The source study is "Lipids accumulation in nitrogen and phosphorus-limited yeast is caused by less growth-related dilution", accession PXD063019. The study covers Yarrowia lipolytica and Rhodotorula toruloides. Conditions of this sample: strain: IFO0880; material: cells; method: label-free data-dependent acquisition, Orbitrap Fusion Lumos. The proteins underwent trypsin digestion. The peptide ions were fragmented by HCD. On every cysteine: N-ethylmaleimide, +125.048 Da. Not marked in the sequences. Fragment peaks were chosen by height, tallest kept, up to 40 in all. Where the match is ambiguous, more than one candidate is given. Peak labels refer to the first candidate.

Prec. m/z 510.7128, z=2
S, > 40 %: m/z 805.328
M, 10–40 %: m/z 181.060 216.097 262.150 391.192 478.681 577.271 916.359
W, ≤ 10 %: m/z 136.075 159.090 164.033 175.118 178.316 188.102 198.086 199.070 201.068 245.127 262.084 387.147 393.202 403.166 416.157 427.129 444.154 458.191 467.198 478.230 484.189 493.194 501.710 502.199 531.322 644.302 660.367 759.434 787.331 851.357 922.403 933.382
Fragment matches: 159.09 (imm. W) | 175.12 (y1) | 188.10 (a2) | 198.09 (b2-H2O) | 199.07 (b2-NH3) | 216.10 (b2) | 245.13 (y2-NH3) | 262.15 (y2) | 391.19 (y3) | 403.17 (y5^2) | 416.16 (a3) | 427.13 (b3-NH3) | 444.15 (b3) | 458.19 (y6-H2O^2) | 467.20 (y6^2) | 501.71 (precursor-H2O^2) | 502.20 (precursor-NH3^2) | 577.27 (y4) | 805.33 (y5) | 916.36 (y6-NH3) | 933.38 (y6)
First choice: SQCWESR, probability 0.99
Modifications: only the fixed ones
Theoretical neutral mass: 1019.4131 Da
Error: -2.0 ppm
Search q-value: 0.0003
Neutral mass: 1019.411 Da
Order taken from the database: none